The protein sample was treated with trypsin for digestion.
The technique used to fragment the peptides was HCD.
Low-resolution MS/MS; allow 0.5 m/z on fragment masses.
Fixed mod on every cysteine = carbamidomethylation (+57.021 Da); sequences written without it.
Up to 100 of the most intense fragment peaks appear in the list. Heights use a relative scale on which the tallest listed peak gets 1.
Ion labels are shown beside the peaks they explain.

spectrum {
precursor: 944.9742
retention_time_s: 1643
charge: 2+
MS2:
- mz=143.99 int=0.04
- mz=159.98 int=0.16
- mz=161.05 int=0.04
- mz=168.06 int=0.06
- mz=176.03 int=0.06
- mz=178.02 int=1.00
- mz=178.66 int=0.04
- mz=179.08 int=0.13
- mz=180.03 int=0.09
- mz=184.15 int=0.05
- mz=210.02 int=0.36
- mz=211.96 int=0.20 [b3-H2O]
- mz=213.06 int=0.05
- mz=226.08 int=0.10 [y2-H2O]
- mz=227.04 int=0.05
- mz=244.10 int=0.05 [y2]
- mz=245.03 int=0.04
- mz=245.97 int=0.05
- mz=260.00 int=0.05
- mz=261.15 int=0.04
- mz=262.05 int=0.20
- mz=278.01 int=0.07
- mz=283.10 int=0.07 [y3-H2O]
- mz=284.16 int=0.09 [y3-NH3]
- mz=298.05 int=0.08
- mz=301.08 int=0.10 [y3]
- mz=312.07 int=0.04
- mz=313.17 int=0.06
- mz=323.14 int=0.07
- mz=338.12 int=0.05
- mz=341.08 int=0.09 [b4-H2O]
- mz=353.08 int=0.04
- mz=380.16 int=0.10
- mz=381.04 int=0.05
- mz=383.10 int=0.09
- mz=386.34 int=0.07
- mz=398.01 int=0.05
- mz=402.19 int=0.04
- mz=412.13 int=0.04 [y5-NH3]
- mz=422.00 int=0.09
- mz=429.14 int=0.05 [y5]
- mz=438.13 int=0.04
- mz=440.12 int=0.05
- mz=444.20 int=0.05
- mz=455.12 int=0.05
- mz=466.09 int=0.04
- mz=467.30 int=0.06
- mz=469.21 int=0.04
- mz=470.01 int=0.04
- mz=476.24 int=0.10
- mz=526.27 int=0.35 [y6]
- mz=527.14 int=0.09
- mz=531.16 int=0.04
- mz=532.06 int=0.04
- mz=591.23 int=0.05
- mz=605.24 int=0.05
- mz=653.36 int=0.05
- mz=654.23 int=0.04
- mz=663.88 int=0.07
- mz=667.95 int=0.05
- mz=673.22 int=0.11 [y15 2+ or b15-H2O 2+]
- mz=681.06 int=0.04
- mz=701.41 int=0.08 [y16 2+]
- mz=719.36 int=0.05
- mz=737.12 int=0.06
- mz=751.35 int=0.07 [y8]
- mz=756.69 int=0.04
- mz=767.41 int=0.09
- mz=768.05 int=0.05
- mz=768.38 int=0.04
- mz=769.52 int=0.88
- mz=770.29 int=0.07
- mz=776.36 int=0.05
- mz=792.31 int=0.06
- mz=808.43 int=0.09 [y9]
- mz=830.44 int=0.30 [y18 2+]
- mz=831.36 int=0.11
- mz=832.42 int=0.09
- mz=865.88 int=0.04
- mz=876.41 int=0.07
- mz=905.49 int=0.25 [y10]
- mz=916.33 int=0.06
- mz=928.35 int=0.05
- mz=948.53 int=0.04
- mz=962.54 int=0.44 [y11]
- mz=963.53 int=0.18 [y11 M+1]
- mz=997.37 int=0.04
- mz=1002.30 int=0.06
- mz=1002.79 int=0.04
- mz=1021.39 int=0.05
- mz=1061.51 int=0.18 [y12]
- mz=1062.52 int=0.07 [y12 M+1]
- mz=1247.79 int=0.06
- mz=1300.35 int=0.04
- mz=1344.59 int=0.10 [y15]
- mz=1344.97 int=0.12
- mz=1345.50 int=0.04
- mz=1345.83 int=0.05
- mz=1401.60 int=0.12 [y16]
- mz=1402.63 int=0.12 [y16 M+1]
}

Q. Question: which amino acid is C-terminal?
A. Residue: lysine (K).

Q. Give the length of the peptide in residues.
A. It has 21 residues.

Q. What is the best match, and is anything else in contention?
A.
#1 GATEEGPGEVGPGPKPGAGPK (99%)

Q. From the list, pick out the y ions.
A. y2, y3, y5, y6, y8, y9, y10, y11, y12, y15, y16 and y18.

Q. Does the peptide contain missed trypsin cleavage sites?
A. None.

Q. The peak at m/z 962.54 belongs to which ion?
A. The ion observed at m/z 962.54 is y11. It represents the last 11 residues (GPGPKPGAGPK), charge 1+.